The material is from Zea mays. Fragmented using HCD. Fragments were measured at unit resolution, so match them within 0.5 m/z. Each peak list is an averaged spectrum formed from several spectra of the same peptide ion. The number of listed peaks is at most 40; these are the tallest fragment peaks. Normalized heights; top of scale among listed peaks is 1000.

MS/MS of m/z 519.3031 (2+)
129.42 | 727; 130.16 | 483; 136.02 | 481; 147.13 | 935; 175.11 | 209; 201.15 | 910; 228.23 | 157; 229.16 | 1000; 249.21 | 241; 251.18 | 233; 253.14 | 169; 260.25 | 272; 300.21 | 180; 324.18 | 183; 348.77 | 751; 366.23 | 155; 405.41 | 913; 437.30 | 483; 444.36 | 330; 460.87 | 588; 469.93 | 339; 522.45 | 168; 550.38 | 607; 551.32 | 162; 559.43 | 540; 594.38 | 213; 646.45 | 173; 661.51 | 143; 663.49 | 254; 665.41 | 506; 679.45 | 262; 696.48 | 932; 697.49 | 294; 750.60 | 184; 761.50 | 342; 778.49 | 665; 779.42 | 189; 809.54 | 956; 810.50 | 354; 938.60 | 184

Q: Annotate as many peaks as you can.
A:
mz,ion
147.13,y1
201.15,a2
229.16,b2
260.25,y2
324.18,b3-H2O
348.77,y6^2
405.41,y7^2
444.36,y4
469.93,y8^2
559.43,y5
594.38,b5
665.41,b6
679.45,y6-NH3
696.48,y6
697.49,y6 isotope
778.49,b7
779.42,b7 isotope
809.54,y7
810.50,y7 isotope
938.60,y8

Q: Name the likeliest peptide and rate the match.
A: VELHDALIK (very strong)